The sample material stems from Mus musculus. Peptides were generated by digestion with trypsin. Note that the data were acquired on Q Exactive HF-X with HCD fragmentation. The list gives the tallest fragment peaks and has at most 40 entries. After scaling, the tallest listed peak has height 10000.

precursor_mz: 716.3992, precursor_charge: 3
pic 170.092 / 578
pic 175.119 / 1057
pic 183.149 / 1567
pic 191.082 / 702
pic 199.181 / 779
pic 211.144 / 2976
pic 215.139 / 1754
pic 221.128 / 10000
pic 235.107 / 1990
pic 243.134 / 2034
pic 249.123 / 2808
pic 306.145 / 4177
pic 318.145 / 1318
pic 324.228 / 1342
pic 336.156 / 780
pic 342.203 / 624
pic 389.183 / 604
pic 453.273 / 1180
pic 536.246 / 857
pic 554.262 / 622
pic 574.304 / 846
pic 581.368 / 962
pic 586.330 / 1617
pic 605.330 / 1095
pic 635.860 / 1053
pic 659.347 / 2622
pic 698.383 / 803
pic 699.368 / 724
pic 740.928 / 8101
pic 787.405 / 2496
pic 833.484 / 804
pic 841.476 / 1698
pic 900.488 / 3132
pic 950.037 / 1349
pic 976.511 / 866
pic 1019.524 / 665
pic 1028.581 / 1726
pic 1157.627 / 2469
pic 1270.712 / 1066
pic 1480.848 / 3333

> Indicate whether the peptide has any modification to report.
The answer is no.

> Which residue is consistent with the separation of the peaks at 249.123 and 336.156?
Spacing 87.033 -> serine (S), residue mass 87.032.

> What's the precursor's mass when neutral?
It is 2146.176 Da, since (m/z − 1.00728) × 3 gives that value.

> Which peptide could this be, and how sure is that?
TFSFAIPLIEKLQGGLQER, 0.99

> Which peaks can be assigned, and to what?
175.12: y1 | 659.35: y6 | 787.41: y7 | 900.49: y8 | 1028.58: y9 | 1157.63: y10 | 1270.71: y11 | 635.86: y11(2+) | 1480.85: y13 | 740.93: y13(2+) | 950.04: y17(2+) | 249.12: b2 | 336.16: b3 | 554.26: b5 | 318.15: b3-H2O | 536.25: b5-H2O | 221.13: a2 | 183.15: internal-IP-CO | 211.14: internal-IP | 215.14: internal-IE-CO | 235.11: internal-FS | 243.13: internal-IE | 306.15: internal-SFA | 324.23: internal-IPL | 453.27: internal-PLIE | 581.37: internal-PLIEK